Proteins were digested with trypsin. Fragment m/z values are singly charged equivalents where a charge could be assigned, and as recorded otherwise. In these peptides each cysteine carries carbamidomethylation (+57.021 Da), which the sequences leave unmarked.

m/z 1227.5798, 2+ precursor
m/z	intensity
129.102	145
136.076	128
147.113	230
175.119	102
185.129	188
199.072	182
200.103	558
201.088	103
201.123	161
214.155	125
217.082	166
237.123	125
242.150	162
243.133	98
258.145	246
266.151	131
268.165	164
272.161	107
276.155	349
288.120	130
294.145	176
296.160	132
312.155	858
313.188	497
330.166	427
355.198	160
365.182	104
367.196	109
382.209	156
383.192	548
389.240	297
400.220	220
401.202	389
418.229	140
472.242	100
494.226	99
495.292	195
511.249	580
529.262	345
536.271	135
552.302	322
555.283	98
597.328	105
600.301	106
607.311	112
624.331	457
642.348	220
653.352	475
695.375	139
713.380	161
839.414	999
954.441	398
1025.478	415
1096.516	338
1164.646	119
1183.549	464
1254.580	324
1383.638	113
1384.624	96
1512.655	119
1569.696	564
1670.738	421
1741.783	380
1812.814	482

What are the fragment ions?
mz,ion
147.113,y1
276.155,y2
389.240,y3
552.302,y4
653.352,y5
839.414,y7
954.441,y8
1025.478,y9
1096.516,y10
1183.549,y11
1254.580,y12
1383.638,y13
1569.696,y15
1670.738,y16
1741.783,y17
1812.814,y18
217.082,b2
330.166,b3
401.202,b4
529.262,b5
642.348,b6
713.380,b7
129.102,y1-H2O
258.145,y2-H2O
199.072,b2-H2O
312.155,b3-H2O
383.192,b4-H2O
511.249,b5-H2O
624.331,b6-H2O
695.375,b7-H2O
185.129,int. LA
200.103,int. AQ
201.088,int. EA
201.123,int. SL
214.155,int. QI-CO
242.150,int. QI
243.133,int. IE
272.161,int. SLA
288.120,int. TGE
313.188,int. LAQ
400.220,int. SLAQ
136.076,imm. Y

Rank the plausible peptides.
ESLAQIAATGEEASAADGETYIEK, probability 99%

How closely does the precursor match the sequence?
+0.2 ppm, based on a calculated m/z of 1227.5796.

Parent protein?
Kinesin-like protein KIF13A isoform X1 (LOC118282029, A0A9R0DWN1, Spodoptera frugiperda), residues 1333 to 1356 (shared; other genes: 2).